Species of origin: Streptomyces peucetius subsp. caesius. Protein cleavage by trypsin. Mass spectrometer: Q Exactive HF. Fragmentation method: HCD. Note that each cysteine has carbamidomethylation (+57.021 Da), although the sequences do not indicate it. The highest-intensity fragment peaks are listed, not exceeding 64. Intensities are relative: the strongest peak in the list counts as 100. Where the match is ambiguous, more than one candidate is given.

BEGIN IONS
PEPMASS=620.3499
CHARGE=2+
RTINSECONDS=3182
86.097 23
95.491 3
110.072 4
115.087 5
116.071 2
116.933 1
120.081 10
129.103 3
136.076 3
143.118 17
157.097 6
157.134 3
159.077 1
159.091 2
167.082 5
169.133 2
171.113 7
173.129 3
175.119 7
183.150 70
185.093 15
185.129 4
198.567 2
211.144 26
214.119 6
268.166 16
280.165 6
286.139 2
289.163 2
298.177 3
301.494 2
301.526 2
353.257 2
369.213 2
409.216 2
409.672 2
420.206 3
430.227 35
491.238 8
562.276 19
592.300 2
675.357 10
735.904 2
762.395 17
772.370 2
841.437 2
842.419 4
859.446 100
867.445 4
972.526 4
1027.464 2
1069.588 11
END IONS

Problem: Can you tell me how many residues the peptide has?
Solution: 12 amino acid residues.

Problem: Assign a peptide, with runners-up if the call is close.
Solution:
1. GIPLPSIAAMNR (prob. 0.99)

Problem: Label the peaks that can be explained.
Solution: [(859.446, "y8"), (183.150, "int IP-CO"), (430.227, "y8^2"), (211.144, "int IP"), (86.097, "Imm-L/I"), (562.276, "y5"), (143.118, "a2"), (762.395, "y7"), (268.166, "b3"), (185.093, "int PS"), (1069.588, "y10"), (675.357, "y6"), (491.238, "y4"), (175.119, "y1"), (171.113, "b2"), (280.165, "int LPS-H2O"), (157.097, "int PS-CO"), (167.082, "int PS-H2O"), (185.129, "int IA"), (972.526, "y9"), (842.419, "y8-NH3"), (157.134, "int IA-CO"), (298.177, "int LPS"), (420.206, "y3"), (841.437, "y8-H2O"), (369.213, "int PSIA"), (289.163, "y2")]

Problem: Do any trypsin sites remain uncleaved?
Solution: No.

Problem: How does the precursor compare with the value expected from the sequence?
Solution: Calculated m/z 620.3475 implies an error of +3.8 ppm.

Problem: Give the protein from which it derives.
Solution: Succinate dehydrogenase/fumarate reductase iron-sulfur subunit (OGH68_33755, A0ABY6IIG3), residues 226 to 237.

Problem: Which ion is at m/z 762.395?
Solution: The m/z 762.395 peak is y7, meaning the last 7 residues (SIAAMNR), charge 1+.